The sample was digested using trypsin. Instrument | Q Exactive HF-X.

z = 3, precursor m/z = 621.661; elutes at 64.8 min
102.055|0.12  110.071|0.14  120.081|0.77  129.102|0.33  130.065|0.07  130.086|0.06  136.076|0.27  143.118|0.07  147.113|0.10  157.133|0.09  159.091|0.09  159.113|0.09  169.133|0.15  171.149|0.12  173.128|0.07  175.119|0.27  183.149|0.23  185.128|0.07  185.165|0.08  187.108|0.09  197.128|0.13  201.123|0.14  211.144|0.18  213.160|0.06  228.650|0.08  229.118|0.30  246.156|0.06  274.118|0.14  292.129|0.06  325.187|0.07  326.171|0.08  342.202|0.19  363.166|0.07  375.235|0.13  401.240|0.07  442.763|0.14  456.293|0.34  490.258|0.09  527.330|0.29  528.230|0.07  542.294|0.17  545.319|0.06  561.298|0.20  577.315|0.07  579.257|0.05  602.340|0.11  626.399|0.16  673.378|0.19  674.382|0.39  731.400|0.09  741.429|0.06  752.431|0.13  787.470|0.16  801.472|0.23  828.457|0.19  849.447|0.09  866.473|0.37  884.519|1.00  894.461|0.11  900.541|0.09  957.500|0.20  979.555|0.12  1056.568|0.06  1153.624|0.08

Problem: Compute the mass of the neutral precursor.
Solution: The neutral mass is 1861.961 Da, from (m/z − 1.00728) × 3.

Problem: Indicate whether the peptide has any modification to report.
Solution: No.

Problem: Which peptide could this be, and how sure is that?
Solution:
1. GSFALSFPVESDVAPIAR, probability 99%

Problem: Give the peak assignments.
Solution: 102.055: imm. E | 120.081: imm. F | 175.119: y1 | 228.650: y4++ | 246.156: y2 | 274.118: b3-H2O | 292.129: b3 | 326.171: int(PVE) | 363.166: b4 | 456.293: y4 | 527.330: y5 | 528.230: int(PVESD) | 577.315: y11++ | 626.399: y6 | 741.429: y7 | 828.457: y8 | 957.500: y9 | 1056.568: y10 | 1153.624: y11

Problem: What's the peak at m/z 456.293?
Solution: The peak at m/z 456.293 is the ion y4, which here means the last 4 residues (PIAR), charge 1+.

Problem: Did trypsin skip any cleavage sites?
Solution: No site was missed.